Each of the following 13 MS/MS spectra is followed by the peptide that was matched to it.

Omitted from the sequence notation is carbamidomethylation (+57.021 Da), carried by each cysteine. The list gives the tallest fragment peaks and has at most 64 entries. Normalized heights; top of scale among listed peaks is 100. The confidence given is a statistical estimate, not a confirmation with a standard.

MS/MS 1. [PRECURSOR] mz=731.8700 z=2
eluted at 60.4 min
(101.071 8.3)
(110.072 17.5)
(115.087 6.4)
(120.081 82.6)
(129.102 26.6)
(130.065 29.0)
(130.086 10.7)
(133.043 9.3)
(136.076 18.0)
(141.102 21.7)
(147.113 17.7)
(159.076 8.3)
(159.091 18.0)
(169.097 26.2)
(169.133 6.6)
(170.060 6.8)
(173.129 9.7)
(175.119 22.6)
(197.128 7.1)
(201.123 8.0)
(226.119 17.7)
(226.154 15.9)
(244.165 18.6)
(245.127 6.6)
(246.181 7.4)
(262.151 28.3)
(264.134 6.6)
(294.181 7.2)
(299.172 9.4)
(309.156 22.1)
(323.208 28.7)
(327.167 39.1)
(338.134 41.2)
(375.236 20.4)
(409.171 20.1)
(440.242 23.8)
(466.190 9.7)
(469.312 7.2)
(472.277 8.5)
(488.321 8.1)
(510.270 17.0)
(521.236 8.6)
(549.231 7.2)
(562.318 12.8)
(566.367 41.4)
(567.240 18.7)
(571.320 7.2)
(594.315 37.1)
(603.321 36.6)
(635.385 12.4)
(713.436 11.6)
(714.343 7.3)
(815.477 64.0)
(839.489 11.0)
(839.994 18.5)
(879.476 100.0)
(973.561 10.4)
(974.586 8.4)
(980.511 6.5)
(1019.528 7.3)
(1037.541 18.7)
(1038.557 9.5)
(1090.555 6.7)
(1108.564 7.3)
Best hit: QEPAGTPM(+15.99)FLLSR
Confidence in the match: 0.99
Modifications: oxidation on M8
Intensity explained: 60%
Taxon: Homo sapiens
Measured neutral mass: 1461.725 Da
Order taken from the database: Q1-E2, P3-A4, G5-T6, P7-M8
Labelled peaks:
- a1, 101.071
- F immonium, 120.081
- internal PA-28, 141.102
- internal GT, 159.076
- internal PA, 169.097
- internal LS-28, 173.129
- y1, 175.119
- internal LS, 201.123
- internal PAG, 226.119
- y2-17, 245.127
- y2, 262.151
- a3, 327.167
- b3-17, 338.134
- y3, 375.236
- b4-17, 409.171
- y7^2, 440.242
- b5-17, 466.190
- y4, 488.321
- y9-18^2, 510.270
- b6-17, 567.240
- y11-64^2, 571.320
- y11-18^2, 594.315
- y11^2, 603.321
- y5, 635.385
- y7-64, 815.477
- y7, 879.476
- y9-18, 1019.528
- y9, 1037.541

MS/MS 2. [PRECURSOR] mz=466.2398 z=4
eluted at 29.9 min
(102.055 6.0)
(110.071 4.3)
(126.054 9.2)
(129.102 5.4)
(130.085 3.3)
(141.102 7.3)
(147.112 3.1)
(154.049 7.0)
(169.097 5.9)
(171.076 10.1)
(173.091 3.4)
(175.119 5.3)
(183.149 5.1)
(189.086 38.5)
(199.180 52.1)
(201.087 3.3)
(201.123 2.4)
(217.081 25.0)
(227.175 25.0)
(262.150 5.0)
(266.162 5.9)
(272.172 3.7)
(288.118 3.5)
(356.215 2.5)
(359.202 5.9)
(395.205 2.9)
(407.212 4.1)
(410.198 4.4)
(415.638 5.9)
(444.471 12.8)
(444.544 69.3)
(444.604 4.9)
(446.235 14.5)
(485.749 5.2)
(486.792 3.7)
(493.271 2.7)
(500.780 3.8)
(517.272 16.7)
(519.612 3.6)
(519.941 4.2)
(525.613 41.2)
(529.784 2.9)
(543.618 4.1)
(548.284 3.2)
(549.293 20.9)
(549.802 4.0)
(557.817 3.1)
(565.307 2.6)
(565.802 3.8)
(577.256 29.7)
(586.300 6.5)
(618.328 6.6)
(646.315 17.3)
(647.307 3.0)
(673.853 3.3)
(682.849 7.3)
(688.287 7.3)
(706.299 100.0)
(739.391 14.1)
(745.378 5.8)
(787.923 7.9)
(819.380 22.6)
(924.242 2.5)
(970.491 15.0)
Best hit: SEAPLEHKPQVEASSPR
Confidence in the match: 0.99
Modifications: none
Intensity explained: 37%
Taxon: Homo sapiens
Measured neutral mass: 1860.930 Da
Order taken from the database: S1-E2, P9-Q10
Labelled peaks:
- E immonium, 102.055
- H immonium, 110.071
- y1, 175.119
- a2, 189.086
- b2, 217.081
- y2, 272.172
- b3, 288.118
- y3, 359.202
- internal EHK, 395.205
- y4, 446.235
- y9^2, 485.749
- y5, 517.272
- y14^3, 525.613
- y15^3, 549.293
- y10^2, 549.802
- y11^2, 618.328
- y6, 646.315
- y12^2, 682.849
- y13^2, 739.391
- y7, 745.378
- y14^2, 787.923
- y9, 970.491

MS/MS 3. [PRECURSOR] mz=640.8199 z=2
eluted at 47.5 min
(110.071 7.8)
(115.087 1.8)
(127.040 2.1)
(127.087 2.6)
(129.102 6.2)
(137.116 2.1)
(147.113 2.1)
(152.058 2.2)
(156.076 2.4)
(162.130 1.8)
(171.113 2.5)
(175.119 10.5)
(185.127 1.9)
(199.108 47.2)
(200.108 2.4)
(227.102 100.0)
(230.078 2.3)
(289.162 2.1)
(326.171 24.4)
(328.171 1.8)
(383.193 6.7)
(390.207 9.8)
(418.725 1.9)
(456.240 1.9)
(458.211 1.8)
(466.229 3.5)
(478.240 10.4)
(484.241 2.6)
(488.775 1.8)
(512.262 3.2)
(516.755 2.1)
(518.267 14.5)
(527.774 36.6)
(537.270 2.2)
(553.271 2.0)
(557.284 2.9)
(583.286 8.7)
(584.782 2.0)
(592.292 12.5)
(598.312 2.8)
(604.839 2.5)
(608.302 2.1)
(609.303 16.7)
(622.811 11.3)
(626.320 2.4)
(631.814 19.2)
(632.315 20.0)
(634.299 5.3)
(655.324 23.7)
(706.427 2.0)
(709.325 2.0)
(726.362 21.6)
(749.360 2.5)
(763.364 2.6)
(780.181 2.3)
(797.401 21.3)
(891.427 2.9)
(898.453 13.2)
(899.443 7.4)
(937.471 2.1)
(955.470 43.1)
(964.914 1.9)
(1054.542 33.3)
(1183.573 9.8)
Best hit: PEVGTAAHQTNR
Confidence in the match: 0.99
Modifications: none
Intensity explained: 83%
Taxon: Homo sapiens
Measured neutral mass: 1279.625 Da
Order taken from the database: none
Labelled peaks:
- H immonium, 110.071
- y1, 175.119
- a2, 199.108
- b2, 227.102
- y2, 289.162
- b3, 326.171
- b4, 383.193
- y3, 390.207
- b5-18, 466.229
- y9^2, 478.240
- b5, 484.241
- y4, 518.267
- y10^2, 527.774
- b6-18, 537.270
- y11-18^2, 583.286
- y11^2, 592.292
- b7-18, 608.302
- b7, 626.320
- precursor-18^2, 631.814
- precursor-17^2, 632.315
- y5, 655.324
- y6-17, 709.325
- y6, 726.362
- b8, 763.364
- y7, 797.401
- b9, 891.427
- y8, 898.453
- y9-18, 937.471
- y9, 955.470
- y10, 1054.542
- y11, 1183.573

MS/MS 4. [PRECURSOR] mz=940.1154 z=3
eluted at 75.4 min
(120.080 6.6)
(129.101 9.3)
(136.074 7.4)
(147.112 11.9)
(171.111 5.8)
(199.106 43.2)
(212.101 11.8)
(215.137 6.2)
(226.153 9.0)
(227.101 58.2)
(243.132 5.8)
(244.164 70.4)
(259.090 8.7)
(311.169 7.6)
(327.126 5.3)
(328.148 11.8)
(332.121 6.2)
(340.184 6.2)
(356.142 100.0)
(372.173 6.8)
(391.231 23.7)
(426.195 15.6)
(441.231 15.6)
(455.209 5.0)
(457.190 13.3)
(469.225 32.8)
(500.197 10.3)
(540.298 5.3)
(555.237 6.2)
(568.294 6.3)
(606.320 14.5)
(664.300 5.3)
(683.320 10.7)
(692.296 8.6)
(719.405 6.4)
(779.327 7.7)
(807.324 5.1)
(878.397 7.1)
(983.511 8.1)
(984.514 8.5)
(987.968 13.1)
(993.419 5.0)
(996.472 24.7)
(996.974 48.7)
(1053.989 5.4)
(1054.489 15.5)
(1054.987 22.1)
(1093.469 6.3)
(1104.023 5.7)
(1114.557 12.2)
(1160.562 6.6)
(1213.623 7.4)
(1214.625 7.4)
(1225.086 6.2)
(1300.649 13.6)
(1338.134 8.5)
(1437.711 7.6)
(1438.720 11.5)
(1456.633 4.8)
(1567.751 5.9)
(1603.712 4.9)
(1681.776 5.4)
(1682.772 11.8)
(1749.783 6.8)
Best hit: (+43.01)-TPEEIVDPNVDEHSVMTYLSQFPK
Confidence in the match: 0.99
Modifications: carbamylation on the N-terminus
Intensity explained: 62%
Taxon: Homo sapiens
Measured neutral mass: 2817.324 Da
Order taken from the database: T1-E4, I5-V6, P8-V10, D11-E12, T17-Y18, S20-Q21
Labelled peaks:
- F immonium, 120.080
- y1-18, 129.101
- Y immonium, 136.074
- y1, 147.112
- y2-18, 226.153
- y2, 244.164
- internal PNV, 311.169
- internal DPN, 327.126
- internal PEE, 356.142
- internal EEI, 372.173
- y3, 391.231
- internal VDPN, 426.195
- internal PEEI, 469.225
- b4, 500.197
- internal PNVDE, 555.237
- internal PEEIV, 568.294
- y5, 606.320
- internal PEEIVD, 683.320
- internal PNVDEH, 692.296
- y6, 719.405
- y8, 983.511
- y8+i, 984.514
- y17-17^2, 987.968
- y17^2, 996.472
- y17^2+i, 996.974
- y18^2, 1053.989
- y9, 1114.557
- y10, 1213.623
- y10+i, 1214.625
- y11, 1300.649
- y12, 1437.711
- y12+i, 1438.720
- y14, 1681.776

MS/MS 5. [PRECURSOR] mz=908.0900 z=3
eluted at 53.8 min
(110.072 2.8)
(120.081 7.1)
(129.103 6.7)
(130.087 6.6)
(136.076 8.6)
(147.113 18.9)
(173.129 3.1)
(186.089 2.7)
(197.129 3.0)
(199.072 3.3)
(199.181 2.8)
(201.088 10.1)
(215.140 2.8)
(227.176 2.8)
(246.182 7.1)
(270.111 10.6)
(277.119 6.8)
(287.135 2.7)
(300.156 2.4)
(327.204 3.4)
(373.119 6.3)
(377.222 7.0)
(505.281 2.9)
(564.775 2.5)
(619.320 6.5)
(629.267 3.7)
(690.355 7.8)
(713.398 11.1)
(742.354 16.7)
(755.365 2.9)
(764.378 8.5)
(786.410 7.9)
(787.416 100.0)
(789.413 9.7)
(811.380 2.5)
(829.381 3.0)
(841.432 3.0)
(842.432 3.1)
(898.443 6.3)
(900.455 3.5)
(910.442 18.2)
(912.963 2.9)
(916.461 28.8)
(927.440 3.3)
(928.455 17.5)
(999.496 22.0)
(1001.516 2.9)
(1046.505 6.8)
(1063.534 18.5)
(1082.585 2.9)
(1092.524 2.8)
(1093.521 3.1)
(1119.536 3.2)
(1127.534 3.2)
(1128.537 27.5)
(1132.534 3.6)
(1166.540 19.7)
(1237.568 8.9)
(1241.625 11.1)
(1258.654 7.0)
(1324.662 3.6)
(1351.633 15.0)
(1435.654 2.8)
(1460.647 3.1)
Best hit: (+43.01)-YHEQLSVAEITNACFEPANQMVK
Confidence in the match: 0.90
Modifications: carbamylation on the N-terminus
Intensity explained: 48%
Measured neutral mass: 2721.248 Da
Order taken from the database: Y1-C14
Labelled peaks:
- H immonium, 110.072
- F immonium, 120.081
- y1-18, 129.103
- y1-17, 130.087
- Y immonium, 136.076
- y1, 147.113
- internal NA, 186.089
- internal IT-18, 197.129
- internal AE, 201.088
- internal IT, 215.140
- y2, 246.182
- internal FE, 277.119
- internal TNA, 287.135
- internal VAE, 300.156
- y3, 377.222
- y4, 505.281
- y5, 619.320
- y6, 690.355
- y7, 787.416
- y8-18, 898.443
- y8, 916.461
- y9-17, 1046.505
- y9, 1063.534

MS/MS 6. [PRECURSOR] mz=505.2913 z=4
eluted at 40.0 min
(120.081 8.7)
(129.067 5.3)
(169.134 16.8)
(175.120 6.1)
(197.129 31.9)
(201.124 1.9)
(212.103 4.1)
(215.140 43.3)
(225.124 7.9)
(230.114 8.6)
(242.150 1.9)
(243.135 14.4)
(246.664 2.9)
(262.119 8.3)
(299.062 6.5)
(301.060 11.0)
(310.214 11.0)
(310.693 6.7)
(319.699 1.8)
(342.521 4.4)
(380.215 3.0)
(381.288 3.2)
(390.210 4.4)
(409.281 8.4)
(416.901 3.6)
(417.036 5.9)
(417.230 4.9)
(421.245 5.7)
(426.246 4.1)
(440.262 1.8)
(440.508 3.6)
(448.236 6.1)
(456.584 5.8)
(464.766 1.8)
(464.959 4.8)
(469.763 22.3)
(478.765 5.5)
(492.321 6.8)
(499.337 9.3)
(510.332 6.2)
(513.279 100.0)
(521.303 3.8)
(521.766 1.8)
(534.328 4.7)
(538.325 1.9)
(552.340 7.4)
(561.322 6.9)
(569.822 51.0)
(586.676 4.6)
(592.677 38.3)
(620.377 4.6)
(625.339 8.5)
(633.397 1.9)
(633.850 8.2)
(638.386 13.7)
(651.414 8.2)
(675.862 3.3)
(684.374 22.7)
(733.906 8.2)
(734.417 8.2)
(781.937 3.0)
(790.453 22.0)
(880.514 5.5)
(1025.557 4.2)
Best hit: EIPVLVTQISSTNHPVKVG
Confidence in the match: 0.99
Modifications: none
Intensity explained: 76%
Taxon: Homo sapiens
Measured neutral mass: 2017.136 Da
Order taken from the database: E1-I2, P3-V4, T12-H14, P15-G19
Labelled peaks:
- internal PV-28, 169.134
- internal PV, 197.129
- internal VT, 201.124
- internal TQ-18, 212.103
- a2, 215.140
- b2-18, 225.124
- internal TQ, 230.114
- internal QI, 242.150
- b2, 243.135
- internal IPV, 310.214
- y10^3, 342.521
- y11^3, 380.215
- b4-18, 421.245
- y8^2, 426.246
- internal NHPV, 448.236
- y13^3, 456.584
- y9^2, 469.763
- y5, 499.337
- internal PVLVT, 510.332
- y10^2, 513.279
- b5-18, 534.328
- b5, 552.340
- y11^2, 569.822
- y17^3, 592.677
- y12-17^2, 625.339
- b6-18, 633.397
- y12^2, 633.850
- b6, 651.414
- y13-17^2, 675.862
- y13^2, 684.374
- y14^2, 733.906
- y15-17^2, 781.937
- y15^2, 790.453
- b8, 880.514
- y10, 1025.557

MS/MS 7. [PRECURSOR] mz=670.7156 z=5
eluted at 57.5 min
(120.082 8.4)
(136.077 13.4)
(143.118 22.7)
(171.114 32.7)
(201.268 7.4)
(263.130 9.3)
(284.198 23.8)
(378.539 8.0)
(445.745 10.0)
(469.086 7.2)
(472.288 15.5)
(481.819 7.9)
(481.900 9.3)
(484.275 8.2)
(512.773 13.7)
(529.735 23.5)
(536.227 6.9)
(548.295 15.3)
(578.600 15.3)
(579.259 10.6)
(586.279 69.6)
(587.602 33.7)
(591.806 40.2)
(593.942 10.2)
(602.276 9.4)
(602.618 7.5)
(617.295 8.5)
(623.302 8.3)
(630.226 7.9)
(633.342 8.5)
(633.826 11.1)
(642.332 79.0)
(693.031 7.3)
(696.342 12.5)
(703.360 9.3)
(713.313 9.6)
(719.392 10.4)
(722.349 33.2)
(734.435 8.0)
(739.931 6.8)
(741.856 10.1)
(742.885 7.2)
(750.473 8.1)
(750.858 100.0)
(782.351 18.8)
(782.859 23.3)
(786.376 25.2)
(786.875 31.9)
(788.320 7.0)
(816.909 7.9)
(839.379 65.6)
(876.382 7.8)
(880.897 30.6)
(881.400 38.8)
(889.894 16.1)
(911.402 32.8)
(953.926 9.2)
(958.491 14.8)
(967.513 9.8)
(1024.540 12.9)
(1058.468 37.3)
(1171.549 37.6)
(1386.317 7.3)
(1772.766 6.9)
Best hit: TEGLHGFHVHEFGDNTAGCTSAGPHFNPLSR
Confidence in the match: 0.90
Modifications: only the fixed ones
Intensity explained: 55%
Taxon: Homo sapiens
Measured neutral mass: 3348.542 Da
Order taken from the database: T1-D14, P24-N27, P28-R31
Labelled peaks:
- F immonium, 120.082
- internal GL-28, 143.118
- internal GL, 171.114
- y4, 472.288
- y13^3, 481.900
- y9^2, 512.773
- y10^2, 548.295
- y11^2, 591.806
- y12-17^2, 633.826
- y12^2, 642.332
- y13^2, 722.349
- y14-18^2, 741.856
- y14^2, 750.858
- b14^2, 782.351
- b14^2+i, 782.859
- y15^2, 786.376
- y15^2+i, 786.875
- b15^2, 839.379
- b16-18^2, 880.897
- b16-17^2, 881.400
- b16^2, 889.894
- b18^2, 953.926
- y8, 967.513
- y9, 1024.540

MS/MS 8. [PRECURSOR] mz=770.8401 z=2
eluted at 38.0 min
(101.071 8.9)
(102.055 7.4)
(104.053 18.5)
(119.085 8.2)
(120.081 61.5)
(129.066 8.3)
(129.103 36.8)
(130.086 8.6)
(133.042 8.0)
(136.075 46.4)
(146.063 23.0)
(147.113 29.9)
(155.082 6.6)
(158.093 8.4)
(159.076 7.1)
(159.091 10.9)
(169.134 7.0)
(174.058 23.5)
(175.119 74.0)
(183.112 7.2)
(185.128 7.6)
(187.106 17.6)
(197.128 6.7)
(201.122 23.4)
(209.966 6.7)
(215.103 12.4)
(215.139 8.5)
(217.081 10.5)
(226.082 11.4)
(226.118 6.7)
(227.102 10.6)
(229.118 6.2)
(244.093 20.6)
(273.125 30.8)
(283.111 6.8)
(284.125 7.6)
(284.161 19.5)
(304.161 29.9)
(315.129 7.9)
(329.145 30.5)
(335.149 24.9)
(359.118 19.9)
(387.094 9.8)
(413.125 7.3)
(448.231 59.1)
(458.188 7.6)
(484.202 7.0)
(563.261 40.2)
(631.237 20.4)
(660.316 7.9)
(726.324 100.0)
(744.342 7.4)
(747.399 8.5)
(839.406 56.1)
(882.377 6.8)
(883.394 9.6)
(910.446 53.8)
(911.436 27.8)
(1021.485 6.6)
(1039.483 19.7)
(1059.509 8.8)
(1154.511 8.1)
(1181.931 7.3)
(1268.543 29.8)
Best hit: (+42.01)-MVDNEAIYDICR
Confidence in the match: 0.99
Modifications: acetylation on the N-terminus
Intensity explained: 65%
Measured neutral mass: 1539.666 Da
Order taken from the database: D3-N4
Labelled peaks:
- E immonium, 102.055
- M immonium, 104.053
- C(cam) immonium, 133.042
- Y immonium, 136.075
- a1, 146.063
- y1-17, 158.093
- b1, 174.058
- y1, 175.119
- internal AI, 185.128
- internal VD-28, 187.106
- internal DI-28, 201.122
- internal VD, 215.103
- internal NE-18, 226.082
- internal DI, 229.118
- internal NE, 244.093
- b2, 273.125
- internal NEA, 315.129
- internal VDN, 329.145
- y2, 335.149
- internal DNE, 359.118
- y3, 448.231
- internal VDNE, 458.188
- y4, 563.261
- b5, 631.237
- y5, 726.324
- y6, 839.406
- y7, 910.446
- y8-18, 1021.485
- y8, 1039.483
- y10, 1268.543

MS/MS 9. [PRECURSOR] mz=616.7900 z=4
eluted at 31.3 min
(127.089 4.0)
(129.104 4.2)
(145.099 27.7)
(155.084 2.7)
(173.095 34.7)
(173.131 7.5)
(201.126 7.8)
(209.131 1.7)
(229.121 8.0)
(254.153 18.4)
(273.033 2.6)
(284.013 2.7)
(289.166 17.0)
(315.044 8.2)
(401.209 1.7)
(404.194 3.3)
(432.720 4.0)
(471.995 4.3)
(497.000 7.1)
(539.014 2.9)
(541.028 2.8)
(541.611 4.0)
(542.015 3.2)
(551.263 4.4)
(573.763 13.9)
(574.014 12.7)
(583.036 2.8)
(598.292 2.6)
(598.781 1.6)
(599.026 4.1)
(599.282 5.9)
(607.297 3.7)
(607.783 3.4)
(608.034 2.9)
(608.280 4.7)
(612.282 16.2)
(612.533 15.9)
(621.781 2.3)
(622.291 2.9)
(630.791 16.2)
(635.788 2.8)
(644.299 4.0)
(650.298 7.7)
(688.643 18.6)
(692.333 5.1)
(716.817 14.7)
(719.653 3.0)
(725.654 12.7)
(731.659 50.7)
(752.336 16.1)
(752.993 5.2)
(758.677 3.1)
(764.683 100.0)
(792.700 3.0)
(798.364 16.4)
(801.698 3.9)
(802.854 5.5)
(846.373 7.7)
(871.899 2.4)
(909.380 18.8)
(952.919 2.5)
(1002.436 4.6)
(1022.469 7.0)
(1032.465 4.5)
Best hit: DGIFEVKATAGDTHLGGEDFDNR
Confidence in the match: 0.90
Modifications: none
Intensity explained: 17%
Measured neutral mass: 2463.131 Da
Order taken from the database: D1-A8, G11-D12, T13-H14, G16-D19, N22-R23
Labelled peaks:
- y2, 289.166
- y3, 404.194
- y4, 551.263
- y11-18^2, 621.781
- y11^2, 630.791
- y13^2, 716.817
- y14^2, 752.336
- y15^2, 802.854
- y8, 909.380
- y9, 1022.469

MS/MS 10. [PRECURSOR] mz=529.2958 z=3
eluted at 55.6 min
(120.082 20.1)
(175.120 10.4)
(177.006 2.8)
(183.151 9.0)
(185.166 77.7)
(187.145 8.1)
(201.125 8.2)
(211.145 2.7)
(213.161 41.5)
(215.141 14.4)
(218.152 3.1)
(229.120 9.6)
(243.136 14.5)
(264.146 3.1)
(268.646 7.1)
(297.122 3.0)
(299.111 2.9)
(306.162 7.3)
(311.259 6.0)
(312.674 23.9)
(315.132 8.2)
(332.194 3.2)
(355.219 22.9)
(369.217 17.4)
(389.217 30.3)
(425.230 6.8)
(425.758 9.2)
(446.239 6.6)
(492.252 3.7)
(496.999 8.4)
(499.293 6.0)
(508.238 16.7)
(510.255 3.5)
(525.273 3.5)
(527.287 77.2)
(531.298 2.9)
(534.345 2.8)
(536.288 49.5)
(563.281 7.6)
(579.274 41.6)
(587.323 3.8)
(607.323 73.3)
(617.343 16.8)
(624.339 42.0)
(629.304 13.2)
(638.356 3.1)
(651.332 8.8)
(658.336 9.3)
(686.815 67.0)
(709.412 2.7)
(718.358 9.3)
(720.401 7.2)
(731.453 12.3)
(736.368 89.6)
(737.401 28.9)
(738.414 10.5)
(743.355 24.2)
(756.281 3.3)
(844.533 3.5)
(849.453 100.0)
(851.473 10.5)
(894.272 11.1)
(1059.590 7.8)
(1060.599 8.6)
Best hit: IVEANPLLEAFGNAK
Confidence in the match: 0.90
Modifications: none
Intensity explained: 63%
Measured neutral mass: 1584.866 Da
Order taken from the database: I1-V2, E3-A4, A14-K15
Labelled peaks:
- F immonium, 120.082
- internal PL-28, 183.151
- a2, 185.166
- y2-17, 201.125
- internal PL, 211.145
- b2, 213.161
- internal LE-28, 215.141
- y2, 218.152
- internal VE, 229.120
- internal LE, 243.136
- y5^2, 268.646
- internal EAN-18, 297.122
- internal EAN, 315.132
- y3, 332.194
- y4, 389.217
- y8^2, 425.230
- a5, 499.293
- b5-17, 510.255
- b5, 527.287
- y5, 536.288
- y11^2, 587.323
- y6, 607.323
- b6, 624.339
- y7-18, 718.358
- b7-17, 720.401
- y7, 736.368
- y8, 849.453
- y10, 1059.590
- y10+i, 1060.599

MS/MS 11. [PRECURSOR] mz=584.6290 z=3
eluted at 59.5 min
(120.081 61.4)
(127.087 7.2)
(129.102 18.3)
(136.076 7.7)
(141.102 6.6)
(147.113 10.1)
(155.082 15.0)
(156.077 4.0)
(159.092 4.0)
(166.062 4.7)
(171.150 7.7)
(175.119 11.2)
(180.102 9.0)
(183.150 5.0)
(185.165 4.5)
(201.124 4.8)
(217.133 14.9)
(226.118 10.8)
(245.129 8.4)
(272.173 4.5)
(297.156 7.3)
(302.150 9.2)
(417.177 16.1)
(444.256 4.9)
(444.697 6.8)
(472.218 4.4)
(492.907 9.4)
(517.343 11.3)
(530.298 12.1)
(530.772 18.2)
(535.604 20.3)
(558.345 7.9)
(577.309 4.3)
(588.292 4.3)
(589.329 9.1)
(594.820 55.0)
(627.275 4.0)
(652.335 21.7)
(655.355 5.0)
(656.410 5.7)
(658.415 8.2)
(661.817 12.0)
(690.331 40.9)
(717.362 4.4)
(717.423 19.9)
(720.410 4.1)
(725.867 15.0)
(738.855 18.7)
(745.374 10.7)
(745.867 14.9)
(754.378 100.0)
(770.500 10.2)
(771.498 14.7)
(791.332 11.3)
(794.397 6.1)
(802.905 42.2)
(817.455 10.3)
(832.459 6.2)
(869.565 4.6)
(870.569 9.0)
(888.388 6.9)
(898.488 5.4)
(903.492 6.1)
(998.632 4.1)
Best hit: FPGFDERADAETLRK
Confidence in the match: 0.99
Modifications: none
Intensity explained: 61%
Taxon: Homo sapiens
Measured neutral mass: 1750.865 Da
Order taken from the database: A10-E11, T12-R14
Labelled peaks:
- F immonium, 120.081
- internal PG-28, 127.087
- y1-18, 129.102
- y1, 147.113
- internal PG, 155.082
- a2, 217.133
- b2, 245.129
- b3, 302.150
- internal PGFD, 417.177
- internal DERA, 472.218
- y4, 517.343
- y9^2, 530.298
- y14^3, 535.604
- y10^2, 594.820
- y11^2, 652.335
- y12-17^2, 717.362
- y6, 717.423
- y12^2, 725.867
- y13-18^2, 745.374
- y13-17^2, 745.867
- y13^2, 754.378
- y14-17^2, 794.397
- y14^2, 802.905
- y7, 832.459
- y8, 903.492

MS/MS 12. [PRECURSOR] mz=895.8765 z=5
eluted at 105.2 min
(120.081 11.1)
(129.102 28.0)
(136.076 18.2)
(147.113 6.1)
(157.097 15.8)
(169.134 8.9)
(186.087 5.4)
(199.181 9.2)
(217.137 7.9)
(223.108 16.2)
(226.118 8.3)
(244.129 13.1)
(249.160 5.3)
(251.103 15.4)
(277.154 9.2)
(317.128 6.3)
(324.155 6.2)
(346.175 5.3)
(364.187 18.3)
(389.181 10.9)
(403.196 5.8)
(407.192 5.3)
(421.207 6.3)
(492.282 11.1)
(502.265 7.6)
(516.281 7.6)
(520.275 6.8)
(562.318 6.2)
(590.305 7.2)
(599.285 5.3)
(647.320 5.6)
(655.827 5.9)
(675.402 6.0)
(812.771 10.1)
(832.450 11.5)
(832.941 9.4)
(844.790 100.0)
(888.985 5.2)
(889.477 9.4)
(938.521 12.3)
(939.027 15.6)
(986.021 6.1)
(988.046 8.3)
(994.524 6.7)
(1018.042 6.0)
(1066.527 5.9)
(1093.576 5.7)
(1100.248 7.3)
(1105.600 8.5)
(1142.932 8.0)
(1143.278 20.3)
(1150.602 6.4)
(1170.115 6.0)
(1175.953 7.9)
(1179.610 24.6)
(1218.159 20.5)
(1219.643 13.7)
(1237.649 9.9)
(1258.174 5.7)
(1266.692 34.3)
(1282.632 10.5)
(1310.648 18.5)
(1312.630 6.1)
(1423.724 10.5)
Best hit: GVSYLLMGQVEENRGPVLPPESFVVLHRPNQDQILTNLSK isolated at M+1
Confidence in the match: 0.85
Modifications: none
Intensity explained: 66%
Taxon: Homo sapiens
Measured neutral mass: 4474.346 Da (M+1 peak)
Order taken from the database: G1-V2, L6-M7, G8-Q9, E11-L18, P20-F23, H27-Q31, D32-I34, T36-S39
Labelled peaks:
- F immonium, 120.081
- a2, 129.102
- Y immonium, 136.076
- y1, 147.113
- b2, 157.097
- internal GQ, 186.087
- internal SY-28, 223.108
- b3-18, 226.118
- b3, 244.129
- internal YL-28, 249.160
- internal SY, 251.103
- internal YL, 277.154
- internal MGQ, 317.128
- internal PPE, 324.155
- internal SYL-18, 346.175
- internal SYL, 364.187
- b4-18, 389.181
- b4, 407.192
- a5, 492.282
- b5-18, 502.265
- y9^2, 516.281
- b5, 520.275
- y5, 562.318
- y6, 675.402
- y14^2, 832.450
- y22^3, 844.790
- y15^2, 888.985
- y16^2, 938.521
- y16^2+i, 939.027
- y17^2, 988.046
- y30^3, 1142.932
- y31^3, 1175.953
- y21^2, 1218.159
- y33^3, 1237.649
- y22-17^2, 1258.174
- y22^2, 1266.692

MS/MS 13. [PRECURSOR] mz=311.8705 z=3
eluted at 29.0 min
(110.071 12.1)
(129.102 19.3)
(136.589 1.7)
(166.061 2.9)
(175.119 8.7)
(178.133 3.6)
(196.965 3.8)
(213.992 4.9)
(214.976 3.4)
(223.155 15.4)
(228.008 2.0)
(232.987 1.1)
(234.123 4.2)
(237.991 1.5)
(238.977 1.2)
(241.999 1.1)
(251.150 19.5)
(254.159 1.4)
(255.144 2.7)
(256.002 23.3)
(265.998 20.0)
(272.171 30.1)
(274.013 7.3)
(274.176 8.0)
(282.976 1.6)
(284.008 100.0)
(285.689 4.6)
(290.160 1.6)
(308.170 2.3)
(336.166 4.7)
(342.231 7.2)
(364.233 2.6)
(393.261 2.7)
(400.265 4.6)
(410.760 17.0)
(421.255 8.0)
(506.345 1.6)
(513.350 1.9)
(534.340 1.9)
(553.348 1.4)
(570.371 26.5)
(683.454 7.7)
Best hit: LHIGLKPR
Confidence in the match: 0.99
Modifications: none
Intensity explained: 48%
Measured neutral mass: 932.590 Da
Order taken from the database: none
Labelled peaks:
- H immonium, 110.071
- y2^2, 136.589
- y1, 175.119
- a2, 223.155
- b2, 251.150
- y2-18, 254.159
- y2-17, 255.144
- y2, 272.171
- y7^3, 274.176
- y5^2, 285.689
- internal HIG, 308.170
- y6^2, 342.231
- b3, 364.233
- a4, 393.261
- y3, 400.265
- y7^2, 410.760
- b4, 421.255
- a5, 506.345
- y4, 513.350
- b5, 534.340
- y5-17, 553.348
- y5, 570.371
- y6, 683.454

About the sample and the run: Derived from Homo sapiens. Fragmentation by HCD.